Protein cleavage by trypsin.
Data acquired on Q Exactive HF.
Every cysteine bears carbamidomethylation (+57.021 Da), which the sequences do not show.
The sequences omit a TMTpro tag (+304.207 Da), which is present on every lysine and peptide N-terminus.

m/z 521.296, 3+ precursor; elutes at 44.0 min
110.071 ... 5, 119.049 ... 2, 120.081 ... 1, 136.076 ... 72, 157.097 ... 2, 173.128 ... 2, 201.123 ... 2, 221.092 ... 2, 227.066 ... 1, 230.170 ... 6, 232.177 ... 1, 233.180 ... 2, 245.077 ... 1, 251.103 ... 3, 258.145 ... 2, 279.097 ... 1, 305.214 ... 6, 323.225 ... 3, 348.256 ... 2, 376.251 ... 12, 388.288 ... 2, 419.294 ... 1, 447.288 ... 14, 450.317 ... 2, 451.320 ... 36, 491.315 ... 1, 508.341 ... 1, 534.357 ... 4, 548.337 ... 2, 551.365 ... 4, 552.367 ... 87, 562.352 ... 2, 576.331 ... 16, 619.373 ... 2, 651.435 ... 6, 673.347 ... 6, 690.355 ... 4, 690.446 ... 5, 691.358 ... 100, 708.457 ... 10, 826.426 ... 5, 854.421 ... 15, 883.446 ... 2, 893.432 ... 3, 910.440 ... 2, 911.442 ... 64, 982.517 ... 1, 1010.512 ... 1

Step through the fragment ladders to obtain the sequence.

The 3+ precursor at m/z 521.296 corresponds to a neutral mass of 1560.866 Da.

y ladder (C-terminus first), start = water + proton (19.018):
y1 451.320: +432.302 = K(+304.21)
y2 552.367: +101.047 = T
y3 651.435: +99.068 = V
y4 708.457: +57.022 = G
Interval from the last y ion to the full peptide (MH+): 853.42 = an unread stretch

b ladder, read from the N-terminal end, beginning with a proton (1.007):
b1 376.251: +375.244 = A with the terminal +304.21
b2 447.288: +71.037 = A
b3 576.331: +129.043 = E
b4 691.358: +115.027 = D
b5 854.421: +163.063 = Y
b6 911.442: +57.021 = G
b7 1010.512: +99.070 = V
Subtract the last b ion from the whole peptide (MH+, less water): 533.35 = a gap consistent with K(+304.21) + T

This spectrum was matched to AAEDYGVTK, which has a computed mass of 1560.864 Da.

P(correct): 0.99
Marked peaks: immonium Y (136.08) | int GV (157.10) | int VT-28 (173.13) | int VT (201.12) | int YG (221.09) | int ED-18 (227.07) | int ED (245.08) | int DY-28 (251.10) | int GVT (258.15) | int DY (279.10) | whole tag (305.21) | a1 (348.26) | b1 (376.25) | a2 (419.29) | b2 (447.29) | y1 (451.32) | y2-18 (534.36) | a3 (548.34) | y2 (552.37) | b3 (576.33) | y3 (651.44) | b4-18 (673.35) | y4-18 (690.45) | b4 (691.36) | y4 (708.46) | a5 (826.43) | b5 (854.42) | a6 (883.45) | b6-18 (893.43) | b6 (911.44) | a7 (982.52) | b7 (1010.51)